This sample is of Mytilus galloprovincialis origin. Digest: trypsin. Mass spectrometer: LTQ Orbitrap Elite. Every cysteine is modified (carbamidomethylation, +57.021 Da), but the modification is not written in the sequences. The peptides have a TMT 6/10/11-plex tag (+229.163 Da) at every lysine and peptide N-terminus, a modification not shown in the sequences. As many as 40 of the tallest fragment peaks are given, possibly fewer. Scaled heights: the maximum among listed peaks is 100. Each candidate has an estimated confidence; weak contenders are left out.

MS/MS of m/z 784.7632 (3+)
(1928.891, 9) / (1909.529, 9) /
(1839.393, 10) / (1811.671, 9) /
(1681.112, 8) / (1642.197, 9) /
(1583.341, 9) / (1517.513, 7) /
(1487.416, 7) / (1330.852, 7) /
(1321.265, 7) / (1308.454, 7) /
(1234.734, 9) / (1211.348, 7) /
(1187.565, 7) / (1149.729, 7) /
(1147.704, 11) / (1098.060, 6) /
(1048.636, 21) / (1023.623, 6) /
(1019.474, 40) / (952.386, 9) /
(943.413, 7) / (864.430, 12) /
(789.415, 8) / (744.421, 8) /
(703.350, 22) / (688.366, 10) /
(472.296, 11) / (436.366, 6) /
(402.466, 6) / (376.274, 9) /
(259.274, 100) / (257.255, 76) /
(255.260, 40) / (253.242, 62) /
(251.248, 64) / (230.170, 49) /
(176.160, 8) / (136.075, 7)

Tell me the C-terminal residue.
The residue is lysine (K).

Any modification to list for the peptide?
None.

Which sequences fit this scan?
LESEESDVSVEEGKK [very strong, 99%]

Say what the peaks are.
whole tag = 230.170, y1 = 376.274, b2 = 472.296, b4 = 688.366, b7 = 1019.474, y5 = 1048.636, y6 = 1147.704, b9-H2O = 1187.565, y7 = 1234.734

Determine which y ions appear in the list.
y1, y5, y6 and y7.

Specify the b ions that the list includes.
b2, b4 and b7.

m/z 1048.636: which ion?
The peak at m/z 1048.636 comes from y5, that is, the last 5 residues (EEGKK), charge 1+.